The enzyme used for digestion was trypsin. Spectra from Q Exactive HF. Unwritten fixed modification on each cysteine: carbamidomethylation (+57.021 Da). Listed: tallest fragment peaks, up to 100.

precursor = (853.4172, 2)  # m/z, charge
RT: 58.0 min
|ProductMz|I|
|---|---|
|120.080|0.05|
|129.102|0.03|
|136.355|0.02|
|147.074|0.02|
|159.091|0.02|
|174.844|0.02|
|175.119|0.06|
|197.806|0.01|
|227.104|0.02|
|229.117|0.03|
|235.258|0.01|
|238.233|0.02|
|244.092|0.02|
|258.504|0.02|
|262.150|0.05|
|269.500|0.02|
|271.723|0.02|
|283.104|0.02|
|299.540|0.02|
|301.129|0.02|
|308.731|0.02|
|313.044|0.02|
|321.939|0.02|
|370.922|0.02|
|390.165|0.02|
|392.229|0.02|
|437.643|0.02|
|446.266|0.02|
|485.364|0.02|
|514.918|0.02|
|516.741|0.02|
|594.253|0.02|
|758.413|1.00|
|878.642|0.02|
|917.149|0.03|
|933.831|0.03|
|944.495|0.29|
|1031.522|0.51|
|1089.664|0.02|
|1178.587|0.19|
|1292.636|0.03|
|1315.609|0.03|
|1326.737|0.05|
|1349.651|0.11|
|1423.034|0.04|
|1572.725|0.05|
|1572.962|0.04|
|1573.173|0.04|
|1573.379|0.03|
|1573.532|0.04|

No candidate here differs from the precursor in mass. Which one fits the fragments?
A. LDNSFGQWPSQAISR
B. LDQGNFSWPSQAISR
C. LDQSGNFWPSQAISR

B (LDQGNFSWPSQAISR). Matched b and y fragment ions: 6 for A, 10 for B and 7 for C.

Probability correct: 99%
Peak annotations: 120.080 [imm. F], 159.091 [imm. W], 175.119 [y1], 229.117 [b2], 244.092 [internal DQ], 262.150 [y2], 446.266 [y4], 758.413 [y7], 944.495 [y8], 1031.522 [y9], 1178.587 [y10], 1292.636 [y11], 1349.651 [y12]